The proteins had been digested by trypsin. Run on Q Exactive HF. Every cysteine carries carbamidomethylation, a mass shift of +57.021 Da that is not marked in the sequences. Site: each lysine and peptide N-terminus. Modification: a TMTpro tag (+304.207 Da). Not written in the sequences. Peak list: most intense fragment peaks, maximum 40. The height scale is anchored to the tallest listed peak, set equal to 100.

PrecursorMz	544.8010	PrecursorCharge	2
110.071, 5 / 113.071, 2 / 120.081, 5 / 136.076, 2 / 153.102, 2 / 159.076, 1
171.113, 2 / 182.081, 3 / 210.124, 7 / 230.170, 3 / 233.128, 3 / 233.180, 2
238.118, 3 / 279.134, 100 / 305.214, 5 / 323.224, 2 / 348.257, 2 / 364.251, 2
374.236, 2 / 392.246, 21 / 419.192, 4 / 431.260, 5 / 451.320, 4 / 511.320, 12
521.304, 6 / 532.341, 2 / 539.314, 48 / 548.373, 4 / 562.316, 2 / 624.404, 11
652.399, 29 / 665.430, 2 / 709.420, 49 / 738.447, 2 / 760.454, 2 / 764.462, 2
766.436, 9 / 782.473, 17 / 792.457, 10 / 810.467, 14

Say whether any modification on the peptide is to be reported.
The answer is no.

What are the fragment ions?
120.081 -> Imm-F, 136.076 -> Imm-Y, 159.076 -> int(GT), 171.113 -> int(IG), 182.081 -> y1, 279.134 -> y2, 305.214 -> tag ion, 364.251 -> a1, 392.246 -> b1, 419.192 -> y4-H2O, 511.320 -> a2, 521.304 -> b2-H2O, 539.314 -> b2, 624.404 -> a3, 652.399 -> b3, 709.420 -> b4, 782.473 -> a5, 792.457 -> b5-H2O, 810.467 -> b5

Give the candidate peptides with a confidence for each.
SFIGTPY
ID confidence: 99%
Also possible: n/a

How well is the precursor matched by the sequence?
The m/z should be 544.8010 in theory, so the error is 0.0 ppm.

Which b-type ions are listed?
b1, b2, b3, b4 and b5.